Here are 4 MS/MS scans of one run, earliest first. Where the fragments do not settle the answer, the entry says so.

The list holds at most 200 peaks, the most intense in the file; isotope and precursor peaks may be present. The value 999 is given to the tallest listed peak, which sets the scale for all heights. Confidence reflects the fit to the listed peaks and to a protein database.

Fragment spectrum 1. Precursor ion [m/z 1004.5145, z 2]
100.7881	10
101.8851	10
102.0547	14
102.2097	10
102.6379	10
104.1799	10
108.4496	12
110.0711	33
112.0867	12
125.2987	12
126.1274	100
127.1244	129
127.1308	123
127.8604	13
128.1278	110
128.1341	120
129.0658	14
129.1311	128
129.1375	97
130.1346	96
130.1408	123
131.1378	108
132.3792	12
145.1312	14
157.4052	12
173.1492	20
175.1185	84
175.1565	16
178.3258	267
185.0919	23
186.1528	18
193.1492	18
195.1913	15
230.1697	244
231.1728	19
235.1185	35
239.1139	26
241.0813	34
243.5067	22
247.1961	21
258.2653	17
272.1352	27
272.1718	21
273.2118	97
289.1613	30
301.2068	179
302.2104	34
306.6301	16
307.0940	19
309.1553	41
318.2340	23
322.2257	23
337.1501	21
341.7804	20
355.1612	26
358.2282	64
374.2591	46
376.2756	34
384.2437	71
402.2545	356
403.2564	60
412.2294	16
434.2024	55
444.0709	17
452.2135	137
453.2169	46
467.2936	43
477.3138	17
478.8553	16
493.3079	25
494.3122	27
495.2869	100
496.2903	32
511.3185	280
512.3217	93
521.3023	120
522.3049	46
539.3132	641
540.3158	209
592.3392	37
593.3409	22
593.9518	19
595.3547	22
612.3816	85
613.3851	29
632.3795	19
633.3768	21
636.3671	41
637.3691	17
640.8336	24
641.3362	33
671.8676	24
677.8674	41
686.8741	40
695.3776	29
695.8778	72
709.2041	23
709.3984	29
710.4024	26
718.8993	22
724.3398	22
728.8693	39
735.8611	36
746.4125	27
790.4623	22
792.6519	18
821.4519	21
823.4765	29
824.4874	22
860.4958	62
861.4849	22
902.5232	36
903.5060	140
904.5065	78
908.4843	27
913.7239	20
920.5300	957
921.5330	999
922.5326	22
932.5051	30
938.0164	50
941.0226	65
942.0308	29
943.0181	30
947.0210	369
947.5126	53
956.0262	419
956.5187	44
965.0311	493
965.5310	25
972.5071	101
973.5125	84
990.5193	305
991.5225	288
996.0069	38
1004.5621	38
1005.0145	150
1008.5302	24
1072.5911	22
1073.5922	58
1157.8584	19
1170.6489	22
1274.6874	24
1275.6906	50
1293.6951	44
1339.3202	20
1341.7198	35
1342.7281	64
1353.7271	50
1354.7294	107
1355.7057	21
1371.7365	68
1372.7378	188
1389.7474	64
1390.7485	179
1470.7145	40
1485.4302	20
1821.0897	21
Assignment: (+229.16)-ATHPPSST(+79.97)PPNPLLNR (prob. 70%); alternatively (+229.16)-ATHPPSS(+79.97)TPPNPLLNR (prob. 15%); alternatively (+229.16)-ATHPPS(+79.97)STPPNPLLNR (prob. 15%)
The site of the modification is ambiguous.
Protein: Voltage-dependent L-type calcium channel subunit beta-1 (Cacnb1, Q8R3Z5)
Protein's organism: Mus musculus
Marked peaks under the best match: immonium H (110.0711), immonium R-NH3 (112.0867), reporter ion (126.1274), reporter ion (127.1244), reporter ion (127.1308), reporter ion (128.1278), reporter ion (128.1341), reporter ion (129.1311), reporter ion (129.1375), reporter ion (130.1346), reporter ion (130.1408), reporter ion (131.1378), y1 (175.1185), tag ion (230.1697), tag ion iso1 (231.1728), y2-NH3 (272.1352), a1 (273.2118), y2 (289.1613), b1 (301.2068), b1 iso1 (302.2104), internal PPN (309.1553), a2 (374.2591), b2-H2O (384.2437), b2 (402.2545), b2 iso1 (403.2564), a3 (511.3185), a3 iso1 (512.3217), b3-H2O (521.3023), b3-H2O iso1 (522.3049), b3 (539.3132), b3 iso1 (540.3158), y5-NH3 (595.3547), y5 (612.3816), y5 iso1 (613.3851), internal PPNPLL (632.3795), b4 (636.3671), b4 iso1 (637.3691), y6-NH3 (709.3984), y6-NH3 iso1 (710.4024), y7 (823.4765), y7 iso1 (824.4874), y8-NH3 (903.5060), y8-NH3 iso1 (904.5065), y8 (920.5300), y8 iso1 (921.5330), y8 iso2 (922.5326), b8-H3PO4 (990.5193), b8-H3PO4 iso1 (991.5225), precursor-NH3²⁺ (996.0069), y12-H3PO4 (1274.6874), y13-H3PO4 (1371.7365)

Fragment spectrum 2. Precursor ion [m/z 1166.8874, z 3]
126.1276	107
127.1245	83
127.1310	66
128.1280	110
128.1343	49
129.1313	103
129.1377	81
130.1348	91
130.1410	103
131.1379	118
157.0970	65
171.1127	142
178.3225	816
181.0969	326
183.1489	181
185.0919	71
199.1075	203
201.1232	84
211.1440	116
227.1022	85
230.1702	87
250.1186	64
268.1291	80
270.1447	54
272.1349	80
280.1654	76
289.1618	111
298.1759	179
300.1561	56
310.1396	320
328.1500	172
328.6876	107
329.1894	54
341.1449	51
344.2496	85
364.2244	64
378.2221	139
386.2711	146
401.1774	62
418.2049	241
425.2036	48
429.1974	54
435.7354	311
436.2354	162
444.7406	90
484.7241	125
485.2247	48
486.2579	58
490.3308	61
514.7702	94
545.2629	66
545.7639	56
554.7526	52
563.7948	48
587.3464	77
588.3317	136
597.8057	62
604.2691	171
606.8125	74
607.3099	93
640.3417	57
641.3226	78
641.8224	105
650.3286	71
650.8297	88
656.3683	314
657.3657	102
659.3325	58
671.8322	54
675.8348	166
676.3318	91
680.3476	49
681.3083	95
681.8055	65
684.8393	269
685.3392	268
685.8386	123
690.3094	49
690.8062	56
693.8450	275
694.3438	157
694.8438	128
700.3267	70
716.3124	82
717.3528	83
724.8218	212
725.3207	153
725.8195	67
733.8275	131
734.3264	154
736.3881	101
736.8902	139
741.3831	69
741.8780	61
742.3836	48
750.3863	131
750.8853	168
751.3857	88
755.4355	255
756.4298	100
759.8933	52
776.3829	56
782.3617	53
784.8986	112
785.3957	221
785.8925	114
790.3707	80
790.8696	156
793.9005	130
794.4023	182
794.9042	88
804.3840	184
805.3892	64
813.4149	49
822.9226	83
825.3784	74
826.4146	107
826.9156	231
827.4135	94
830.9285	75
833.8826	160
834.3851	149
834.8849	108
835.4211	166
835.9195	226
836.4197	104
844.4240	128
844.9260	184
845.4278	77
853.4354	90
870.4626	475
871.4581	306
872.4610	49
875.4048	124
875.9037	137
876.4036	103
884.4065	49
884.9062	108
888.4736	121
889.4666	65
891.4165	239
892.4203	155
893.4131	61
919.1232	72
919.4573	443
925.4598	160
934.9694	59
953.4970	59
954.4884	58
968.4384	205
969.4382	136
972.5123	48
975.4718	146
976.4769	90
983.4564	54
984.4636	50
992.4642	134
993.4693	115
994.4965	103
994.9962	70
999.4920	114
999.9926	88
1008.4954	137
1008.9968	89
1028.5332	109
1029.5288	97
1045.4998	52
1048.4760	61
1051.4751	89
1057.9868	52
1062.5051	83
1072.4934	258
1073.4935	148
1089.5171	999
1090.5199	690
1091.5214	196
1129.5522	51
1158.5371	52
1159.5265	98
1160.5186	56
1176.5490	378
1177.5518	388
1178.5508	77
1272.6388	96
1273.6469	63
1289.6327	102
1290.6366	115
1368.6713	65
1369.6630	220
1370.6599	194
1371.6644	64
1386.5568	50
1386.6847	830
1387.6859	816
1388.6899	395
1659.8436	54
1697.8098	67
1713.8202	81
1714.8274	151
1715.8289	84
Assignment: (+229.16)-RSNS(+79.97)VDTGPSSSLSTPTEPLSPTSSLGEERN (prob. 90%); alternatively (+229.16)-RS(+79.97)NSVDTGPSSSLSTPTEPLSPTSSLGEERN (prob. 5%)
The site of the modification is ambiguous.
Backbone bonds with an ion: 15 of 30
Protein: Glycogen [starch] synthase, muscle (Gys1, Q9Z1E4)
Protein's organism: Mus musculus
Marked peaks under the best match: reporter ion (126.1276), reporter ion (127.1245), reporter ion (127.1310), reporter ion (128.1280), reporter ion (128.1343), reporter ion (129.1313), reporter ion (129.1377), reporter ion (130.1348), reporter ion (130.1410), reporter ion (131.1379), internal PS-CO (157.0970), internal LG (171.1127), internal TP-H2O (181.0969), internal PL-CO (183.1489), internal PS (185.0919), internal TP (199.1075), internal SL (201.1232), internal PL (211.1440), internal EP (227.1022), tag ion (230.1702), y2-NH3 (272.1349), internal PLS-H2O (280.1654), y2 (289.1618), internal PLS (298.1759), internal TPT (300.1561), internal PTE-H2O (310.1396), internal PTE (328.1500), b4-H3PO4²⁺ (328.6876), b4-H3PO4²⁺ iso1 (329.1894), b5-H3PO4²⁺ (378.2221), b1 (386.2711), y3-NH3 (401.1774), y3 (418.2049), internal PTEP (425.2036), internal TPTE (429.1974), b6-H3PO4²⁺ (435.7354), b6-H3PO4²⁺ iso1 (436.2354), b6²⁺ (484.7241), b6²⁺ iso1 (485.2247), b7-H3PO4²⁺ (486.2579), b8-H3PO4²⁺ (514.7702), y10²⁺ (545.2629), y10²⁺ iso1 (545.7639), b8-H2O²⁺ (554.7526), b3 (587.3464), y5 (604.2691), b10-H3PO4²⁺ (606.8125), b10-H3PO4²⁺ iso1 (607.3099), b11-H3PO4²⁺ (650.3286), b11-H3PO4²⁺ iso1 (650.8297), b4-H3PO4 (656.3683), b4-H3PO4 iso1 (657.3657), y13-H2O²⁺ (684.8393), y13-H2O²⁺ iso1 (685.3392), y13-H2O²⁺ iso2 (685.8386), b11-H2O²⁺ (690.3094), b11-NH3²⁺ (690.8062), y13²⁺ (693.8450), y13²⁺ iso1 (694.3438), y13²⁺ iso2 (694.8438), y6-NH3 (700.3267), y6 (717.3528), b12-H2O²⁺ (733.8275), b12-NH3²⁺ (734.3264), b13-H3PO4²⁺ (750.3863), b13-H3PO4²⁺ iso1 (750.8853), b13-H3PO4²⁺ iso2 (751.3857), b5-H3PO4 (755.4355), b13-H2O²⁺ (790.3707), b14-H3PO4²⁺ (793.9005), b14-H3PO4²⁺ iso1 (794.4023), b14-H3PO4²⁺ iso2 (794.9042), y7 (804.3840), y7 iso1 (805.3892), b14-H2O²⁺ (833.8826), b14-H2O²⁺ iso1 (834.3851), b14-H2O²⁺ iso2 (834.8849), b15-H3PO4²⁺ (844.4240), b15-H3PO4²⁺ iso1 (844.9260), b15-H3PO4²⁺ iso2 (845.4278), b6-H3PO4 (870.4626), b6-H3PO4 iso1 (871.4581), b6-H3PO4 iso2 (872.4610), b15-H2O²⁺ (884.4065), b15-NH3²⁺ (884.9062), y8 (891.4165), y8 iso1 (892.4203), b6 (968.4384), b6 iso1 (969.4382), b17-H2O²⁺ (983.4564), y9 (992.4642), y9 iso1 (993.4693), y19-NH3²⁺ (999.4920), y19-NH3²⁺ iso1 (999.9926), b8-H3PO4 (1028.5332), b8-H3PO4 iso1 (1029.5288), b18-NH3²⁺ (1048.4760), b7-H2O (1051.4751), y10-NH3 (1072.4934), y10-NH3 iso1 (1073.4935), y10 (1089.5171), y10 iso1 (1090.5199), y10 iso2 (1091.5214), y22-H2O²⁺ (1129.5522), y11-H2O (1158.5371), y11-NH3 (1159.5265), y11 (1176.5490), y11 iso1 (1177.5518), y11 iso2 (1178.5508), y12 (1289.6327), y12 iso1 (1290.6366), y13-H2O (1368.6713), y13-NH3 (1369.6630), y13-NH3 iso1 (1370.6599), y13-NH3 iso2 (1371.6644), y13 (1386.6847), y13 iso1 (1387.6859), y13 iso2 (1388.6899), y16 (1713.8202), y16 iso1 (1714.8274), y16 iso2 (1715.8289)

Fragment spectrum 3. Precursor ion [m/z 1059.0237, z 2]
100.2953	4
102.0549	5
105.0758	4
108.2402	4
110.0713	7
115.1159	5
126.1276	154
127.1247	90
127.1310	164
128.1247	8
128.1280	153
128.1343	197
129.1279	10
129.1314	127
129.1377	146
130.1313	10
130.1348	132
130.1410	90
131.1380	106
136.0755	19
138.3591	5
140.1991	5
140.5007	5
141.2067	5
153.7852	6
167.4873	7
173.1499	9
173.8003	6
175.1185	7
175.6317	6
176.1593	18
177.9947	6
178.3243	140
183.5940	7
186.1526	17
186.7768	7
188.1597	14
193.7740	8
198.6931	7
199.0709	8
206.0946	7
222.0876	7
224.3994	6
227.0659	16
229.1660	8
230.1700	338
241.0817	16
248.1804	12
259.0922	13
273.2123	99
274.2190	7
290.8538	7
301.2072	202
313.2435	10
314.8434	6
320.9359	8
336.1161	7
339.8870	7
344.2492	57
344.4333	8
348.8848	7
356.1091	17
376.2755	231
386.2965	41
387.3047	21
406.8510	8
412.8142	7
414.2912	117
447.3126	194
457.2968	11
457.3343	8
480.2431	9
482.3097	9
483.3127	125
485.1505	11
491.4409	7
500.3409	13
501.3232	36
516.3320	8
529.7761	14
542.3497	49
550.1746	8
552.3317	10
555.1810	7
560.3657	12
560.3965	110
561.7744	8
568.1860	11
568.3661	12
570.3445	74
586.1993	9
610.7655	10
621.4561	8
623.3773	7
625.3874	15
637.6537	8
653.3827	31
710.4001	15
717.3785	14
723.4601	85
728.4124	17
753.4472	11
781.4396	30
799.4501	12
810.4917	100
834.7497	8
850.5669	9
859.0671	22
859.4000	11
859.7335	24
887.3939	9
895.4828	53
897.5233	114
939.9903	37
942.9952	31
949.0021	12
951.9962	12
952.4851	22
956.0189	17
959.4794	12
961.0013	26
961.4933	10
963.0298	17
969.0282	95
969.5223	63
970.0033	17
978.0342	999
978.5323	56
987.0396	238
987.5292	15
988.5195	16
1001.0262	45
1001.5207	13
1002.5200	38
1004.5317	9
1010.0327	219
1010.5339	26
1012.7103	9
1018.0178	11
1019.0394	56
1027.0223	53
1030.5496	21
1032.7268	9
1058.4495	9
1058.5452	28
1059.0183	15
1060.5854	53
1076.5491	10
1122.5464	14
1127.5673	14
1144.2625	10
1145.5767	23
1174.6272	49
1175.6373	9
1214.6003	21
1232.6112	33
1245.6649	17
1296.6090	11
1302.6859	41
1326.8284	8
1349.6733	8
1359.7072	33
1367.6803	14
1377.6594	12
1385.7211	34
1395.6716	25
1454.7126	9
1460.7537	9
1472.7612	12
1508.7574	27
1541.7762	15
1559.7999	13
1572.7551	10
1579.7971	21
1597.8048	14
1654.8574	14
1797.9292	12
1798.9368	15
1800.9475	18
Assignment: (+229.16)-ALSS(+79.97)M(+15.99)GANYSSYLAK(+229.16) (prob. 70%); alternatively (+229.16)-ALS(+79.97)SM(+15.99)GANYSSYLAK(+229.16) (prob. 25%)
The site of the modification is ambiguous.
Protein: Troponin T, fast skeletal muscle (Tnnt3, Q9QZ47)
Protein's organism: Mus musculus
Marked peaks under the best match: reporter ion (126.1276), reporter ion (127.1247), reporter ion (127.1310), reporter ion (128.1247), reporter ion (128.1280), reporter ion (128.1343), reporter ion (129.1279), reporter ion (129.1314), reporter ion (129.1377), reporter ion (130.1313), reporter ion (130.1348), reporter ion (130.1410), reporter ion (131.1380), immonium Y (136.0755), tag ion (230.1700), a1 (273.2123), b1 (301.2072), y1 (376.2755), a2 (386.2965), b2 (414.2912), y2 (447.3126), b3-H2O (483.3127), b3 (501.3232), y3 (560.3965), b4-H3PO4 (570.3445), b5-H3PO4 (717.3785), y4 (723.4601), y5 (810.4917), y6 (897.5233), b8-H3PO4 (959.4794), precursor-H3PO4²⁺ (1010.0327), precursor-H3PO4²⁺ iso1 (1010.5339), precursor-CH4SO²⁺ (1027.0223), precursor²⁺ (1059.0183), b9-H3PO4 (1122.5464), y8 (1174.6272), y8 iso1 (1175.6373), y9 (1245.6649), b11-H3PO4 (1296.6090), y10 (1302.6859), y11-CH4SO (1385.7211), b13-H3PO4 (1572.7551)

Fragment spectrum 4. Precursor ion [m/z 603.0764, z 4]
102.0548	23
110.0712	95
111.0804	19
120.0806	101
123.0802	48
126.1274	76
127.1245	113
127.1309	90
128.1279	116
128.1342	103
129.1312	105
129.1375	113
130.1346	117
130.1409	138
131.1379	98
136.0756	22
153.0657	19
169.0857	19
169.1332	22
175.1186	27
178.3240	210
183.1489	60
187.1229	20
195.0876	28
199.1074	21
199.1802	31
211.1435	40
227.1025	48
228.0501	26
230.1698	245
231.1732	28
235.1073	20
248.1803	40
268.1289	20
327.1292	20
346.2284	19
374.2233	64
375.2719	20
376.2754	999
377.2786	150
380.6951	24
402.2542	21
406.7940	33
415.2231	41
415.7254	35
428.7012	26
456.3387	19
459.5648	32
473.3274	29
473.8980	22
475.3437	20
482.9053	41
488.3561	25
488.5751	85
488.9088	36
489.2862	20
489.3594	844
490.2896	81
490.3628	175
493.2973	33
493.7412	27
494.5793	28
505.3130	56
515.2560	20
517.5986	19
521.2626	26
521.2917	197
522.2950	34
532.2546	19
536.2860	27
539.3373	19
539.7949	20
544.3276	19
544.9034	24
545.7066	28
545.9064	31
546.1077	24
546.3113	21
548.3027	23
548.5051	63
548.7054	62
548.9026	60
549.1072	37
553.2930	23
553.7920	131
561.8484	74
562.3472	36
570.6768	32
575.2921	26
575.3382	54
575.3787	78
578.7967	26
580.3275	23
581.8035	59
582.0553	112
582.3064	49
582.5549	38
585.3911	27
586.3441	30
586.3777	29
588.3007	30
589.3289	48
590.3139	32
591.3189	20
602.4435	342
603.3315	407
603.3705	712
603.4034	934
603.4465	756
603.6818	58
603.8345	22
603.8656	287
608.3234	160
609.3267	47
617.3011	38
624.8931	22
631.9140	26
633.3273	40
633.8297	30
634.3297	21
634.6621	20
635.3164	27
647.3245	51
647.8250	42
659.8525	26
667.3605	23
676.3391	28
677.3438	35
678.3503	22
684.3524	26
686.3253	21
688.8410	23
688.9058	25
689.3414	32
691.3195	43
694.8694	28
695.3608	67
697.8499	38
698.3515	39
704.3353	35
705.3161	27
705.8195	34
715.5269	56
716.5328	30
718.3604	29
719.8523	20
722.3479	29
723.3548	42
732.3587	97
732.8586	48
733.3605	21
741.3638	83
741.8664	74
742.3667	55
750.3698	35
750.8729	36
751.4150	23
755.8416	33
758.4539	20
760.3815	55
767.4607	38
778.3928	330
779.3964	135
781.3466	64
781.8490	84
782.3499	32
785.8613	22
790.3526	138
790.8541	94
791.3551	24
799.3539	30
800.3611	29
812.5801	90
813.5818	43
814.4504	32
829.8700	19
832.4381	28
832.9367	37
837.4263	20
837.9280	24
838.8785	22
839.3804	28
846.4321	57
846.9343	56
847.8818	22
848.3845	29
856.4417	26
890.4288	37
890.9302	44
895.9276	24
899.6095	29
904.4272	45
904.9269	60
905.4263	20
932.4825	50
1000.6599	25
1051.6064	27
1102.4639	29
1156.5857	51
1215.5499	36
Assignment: (+229.16)-GSFSST(+79.97)PELGHTSPLLLK(+229.16) (prob. 95%)
Backbone bonds with an ion: 14 of 17
Protein: Cardiomyopathy-associated protein 5 (Cmya5, E9QLJ0)
Protein's organism: Mus musculus
Marked peaks: immonium E (102.0548), immonium H (110.0712), immonium F (120.0806), reporter ion (126.1274), reporter ion (127.1245), reporter ion (127.1309), reporter ion (128.1279), reporter ion (128.1342), reporter ion (129.1312), reporter ion (129.1375), reporter ion (130.1346), reporter ion (130.1409), reporter ion (131.1379), internal PL-CO (183.1489), internal GH (195.0876), internal PE-CO (199.1074), internal PL (211.1435), internal PE (227.1025), tag ion (230.1698), tag ion iso1 (231.1732), internal SF (235.1073), a2 (346.2284), b2 (374.2233), y1 (376.2754), y1 iso1 (377.2786), y5²⁺ (406.7940), y2 (489.3594), y2 iso1 (490.3628), a3 (493.2973), b3 (521.2917), b3 iso1 (522.2950), a4 (580.3275), b4-H2O (590.3139), b4-H2O iso1 (591.3189), b4 (608.3234), b4 iso1 (609.3267), internal PELGHT (635.3164), a5 (667.3605), b5-H2O (677.3438), b5-H2O iso1 (678.3503), b5 (695.3608), b11²⁺ (705.3161), b11²⁺ iso1 (705.8195), y4 (715.5269), y4 iso1 (716.5328), b13-H3PO4²⁺ (750.3698), b13-H3PO4²⁺ iso1 (750.8729), b12²⁺ (755.8416), y12-H2O²⁺ (758.4539), y12²⁺ (767.4607), b6-H3PO4 (778.3928), b6-H3PO4 iso1 (779.3964), b13-H2O²⁺ (790.3526), b13-H2O²⁺ iso1 (790.8541), b13-H2O²⁺ iso2 (791.3551), b13²⁺ (799.3539), y5 (812.5801), y5 iso1 (813.5818), b14-H2O²⁺ (838.8785), b14-H2O²⁺ iso1 (839.3804), b14²⁺ (847.8818), b14²⁺ iso1 (848.3845), y6 (899.6095), b15²⁺ (904.4272), b15²⁺ iso1 (904.9269), b15²⁺ iso2 (905.4263), y7 (1000.6599), b8 (1102.4639), b9 (1215.5499)

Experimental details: Sample origin: Mus musculus. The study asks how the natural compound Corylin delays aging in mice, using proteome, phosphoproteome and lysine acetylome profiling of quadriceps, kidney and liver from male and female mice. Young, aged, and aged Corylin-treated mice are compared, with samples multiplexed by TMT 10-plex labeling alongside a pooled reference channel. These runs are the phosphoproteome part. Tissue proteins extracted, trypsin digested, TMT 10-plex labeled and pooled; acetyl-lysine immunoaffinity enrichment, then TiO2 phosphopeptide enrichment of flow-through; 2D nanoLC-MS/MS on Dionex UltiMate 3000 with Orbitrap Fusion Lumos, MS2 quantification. Proteins were proteolysed with trypsin. The spectra were recorded on Orbitrap Fusion Lumos.